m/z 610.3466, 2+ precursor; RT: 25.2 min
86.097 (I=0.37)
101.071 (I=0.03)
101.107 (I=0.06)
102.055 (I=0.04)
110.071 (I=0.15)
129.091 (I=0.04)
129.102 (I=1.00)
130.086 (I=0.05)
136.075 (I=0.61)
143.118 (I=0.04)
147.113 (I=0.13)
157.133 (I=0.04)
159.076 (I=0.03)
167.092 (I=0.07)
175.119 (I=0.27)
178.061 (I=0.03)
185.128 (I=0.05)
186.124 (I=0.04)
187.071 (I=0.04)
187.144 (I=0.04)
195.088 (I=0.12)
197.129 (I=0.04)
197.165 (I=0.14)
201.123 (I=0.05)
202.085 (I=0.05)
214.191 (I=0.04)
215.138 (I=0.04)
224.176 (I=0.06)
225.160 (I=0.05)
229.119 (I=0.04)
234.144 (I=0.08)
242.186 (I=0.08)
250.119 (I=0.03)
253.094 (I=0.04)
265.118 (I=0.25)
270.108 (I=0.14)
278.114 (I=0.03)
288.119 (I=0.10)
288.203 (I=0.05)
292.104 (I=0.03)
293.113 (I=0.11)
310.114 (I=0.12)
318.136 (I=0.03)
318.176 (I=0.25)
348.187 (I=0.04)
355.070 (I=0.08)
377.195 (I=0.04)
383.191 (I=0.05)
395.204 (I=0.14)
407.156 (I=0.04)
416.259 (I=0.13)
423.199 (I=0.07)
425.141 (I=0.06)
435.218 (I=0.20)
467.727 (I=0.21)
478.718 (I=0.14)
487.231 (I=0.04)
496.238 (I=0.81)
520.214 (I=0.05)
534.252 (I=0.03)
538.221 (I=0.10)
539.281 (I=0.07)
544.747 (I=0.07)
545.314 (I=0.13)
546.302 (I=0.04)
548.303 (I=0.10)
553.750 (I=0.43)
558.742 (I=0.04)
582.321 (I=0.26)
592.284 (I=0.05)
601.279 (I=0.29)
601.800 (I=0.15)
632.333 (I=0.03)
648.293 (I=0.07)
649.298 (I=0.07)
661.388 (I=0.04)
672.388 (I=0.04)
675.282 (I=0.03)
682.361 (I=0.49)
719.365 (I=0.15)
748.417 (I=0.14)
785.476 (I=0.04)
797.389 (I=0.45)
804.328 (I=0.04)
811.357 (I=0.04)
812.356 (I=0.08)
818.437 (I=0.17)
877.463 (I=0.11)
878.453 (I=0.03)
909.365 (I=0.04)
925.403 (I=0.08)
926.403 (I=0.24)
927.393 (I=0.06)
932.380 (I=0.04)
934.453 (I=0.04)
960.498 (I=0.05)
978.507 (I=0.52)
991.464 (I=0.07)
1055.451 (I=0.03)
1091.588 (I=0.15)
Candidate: KITESLISNSK
Match confidence: 0.99
Lower-ranked matches: none
Modified residues: none | Elemental formula: C52H94N14O19 | Monoisotopic mass: 1218.6820 Da | Mass error: -2.7 ppm | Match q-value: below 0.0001 | Measured neutral mass: 1218.679 Da
Fragment ions:
  86.10 Imm-L/I
  101.11 a1
  102.06 Imm-E
  129.10 y1-H2O
  130.09 y1-NH3
  147.11 y1
  214.19 a2
  224.18 b2-H2O
  225.16 b2-NH3
  234.14 y2
  242.19 b2
  348.19 y3
  435.22 y4
  546.30 y10++
  548.30 y5
  661.39 y6
  672.39 b6
  748.42 y7
  785.48 b7
  877.46 y8
  960.50 y9-H2O
  978.51 y9
  1091.59 y10

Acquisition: Organism of origin: Maribacter sp. MAR_2009_72. Experimental condition: strain: MAR_2009_72 (DSM 29384); material: cells; medium: HaHa_100V with 0.3 g/L casamino acids; treatment: galactose; dose: 2 g/L; time: harvest at OD600 0.25. Protease: trypsin. MS/MS on Q Exactive HF, fragmentation by HCD.